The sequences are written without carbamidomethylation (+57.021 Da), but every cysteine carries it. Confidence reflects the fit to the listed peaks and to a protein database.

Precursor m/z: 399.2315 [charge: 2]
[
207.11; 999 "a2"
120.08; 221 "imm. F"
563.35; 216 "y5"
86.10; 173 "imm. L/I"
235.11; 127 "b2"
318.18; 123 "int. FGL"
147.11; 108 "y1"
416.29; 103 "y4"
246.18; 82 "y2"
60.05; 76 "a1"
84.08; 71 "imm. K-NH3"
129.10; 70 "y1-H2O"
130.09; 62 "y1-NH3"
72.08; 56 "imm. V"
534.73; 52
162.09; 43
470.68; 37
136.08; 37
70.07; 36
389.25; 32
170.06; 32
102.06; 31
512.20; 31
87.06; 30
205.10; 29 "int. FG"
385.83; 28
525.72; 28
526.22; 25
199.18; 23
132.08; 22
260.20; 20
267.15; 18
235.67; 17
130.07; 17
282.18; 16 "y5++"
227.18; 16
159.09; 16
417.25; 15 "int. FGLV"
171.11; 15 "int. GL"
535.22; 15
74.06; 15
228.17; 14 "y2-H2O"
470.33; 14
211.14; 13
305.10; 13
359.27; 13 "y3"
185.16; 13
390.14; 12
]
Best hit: SFFGLVK - very high, 99%
Modifications: none | Intensity explained: 79% | Backbone bonds with an ion: 5 of 6 | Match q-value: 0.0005 | Protein: THD domain-containing protein (PSYICH_LOCUS4470, A0A9P0CS55) | Position in protein: 441-447 | Order not shown by the fragments: S1-F2

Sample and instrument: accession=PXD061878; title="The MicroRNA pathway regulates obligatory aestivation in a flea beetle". The biological material was derived from Psylliodes chrysocephalus. The sample: material: whole body, adult females (pool of 4). The digesting enzyme was trypsin. Recorded with HCD fragmentation (instrument: Q Exactive).